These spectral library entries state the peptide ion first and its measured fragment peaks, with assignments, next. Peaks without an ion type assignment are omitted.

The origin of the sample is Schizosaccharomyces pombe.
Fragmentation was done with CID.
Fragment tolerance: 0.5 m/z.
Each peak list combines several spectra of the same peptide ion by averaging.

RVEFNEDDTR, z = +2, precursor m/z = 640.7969
259.3 2 y2-NH3
276.2 52 y2
385.3 3 b3
391.3 5 y3
506.3 2 y4
632.1 9 precursor-H2O 2+
775.4 5 b6
776.3 2 b6 isotope
890.4 14 b7
891.4 5 b7 isotope
896.4 3 y7
988.4 7 b8-NH3
989.6 2 b8-NH3 isotope
1005.3 100 b8
1006.4 42 b8 isotope
Probability correct: 0.99